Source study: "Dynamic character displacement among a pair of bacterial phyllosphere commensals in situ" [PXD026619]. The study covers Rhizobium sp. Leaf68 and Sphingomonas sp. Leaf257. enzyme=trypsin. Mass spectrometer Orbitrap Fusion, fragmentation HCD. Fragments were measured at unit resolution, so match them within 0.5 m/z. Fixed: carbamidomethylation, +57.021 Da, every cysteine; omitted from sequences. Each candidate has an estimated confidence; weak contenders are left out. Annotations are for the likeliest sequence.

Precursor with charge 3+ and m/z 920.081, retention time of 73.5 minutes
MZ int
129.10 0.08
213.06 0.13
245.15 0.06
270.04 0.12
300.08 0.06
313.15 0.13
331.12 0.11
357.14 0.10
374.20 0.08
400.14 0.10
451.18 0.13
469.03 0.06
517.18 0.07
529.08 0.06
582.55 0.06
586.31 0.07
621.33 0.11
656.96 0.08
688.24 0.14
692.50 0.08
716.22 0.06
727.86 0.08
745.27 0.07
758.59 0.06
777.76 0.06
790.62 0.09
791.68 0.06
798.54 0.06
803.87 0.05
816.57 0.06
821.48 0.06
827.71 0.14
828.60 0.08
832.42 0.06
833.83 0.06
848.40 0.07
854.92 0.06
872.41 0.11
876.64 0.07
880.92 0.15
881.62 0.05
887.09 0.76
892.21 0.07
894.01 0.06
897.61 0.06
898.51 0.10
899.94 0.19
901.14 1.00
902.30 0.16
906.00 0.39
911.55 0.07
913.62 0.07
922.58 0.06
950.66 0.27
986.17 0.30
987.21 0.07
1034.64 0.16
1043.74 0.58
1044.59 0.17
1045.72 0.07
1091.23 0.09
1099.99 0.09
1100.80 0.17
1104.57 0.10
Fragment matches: 374.20 = y3 +KVK; 245.15 = y4++ +D; 790.62 = y7 +AVM; 1104.57 = y11; 621.33 = y12++ +H; 656.96 = y13++ +A; 692.50 = y14++ +A; 872.41 = y17++ +CEA; 901.14 = y18++ +G; 950.66 = y19++ +V; 986.17 = y20++ +A; 1043.74 = y21++ +D; 1099.99 = y22++ +I; 887.09 = y26+++; 313.15 = b3 +[+43.0058]-GPD; 400.14 = b4 +S; 688.24 = b13++; 827.71 = b16++ +AAH; 129.10 = y1-H2O; 357.14 = y3-NH3; 1034.64 = y21-H2O++; 1091.23 = y22-H2O++
Assignment: [+43.0058]-GPDSCIDAVGCEAAAHGAADAVMDKVK
Reliability: 0.55
Precursor neutral mass: 2757.221 Da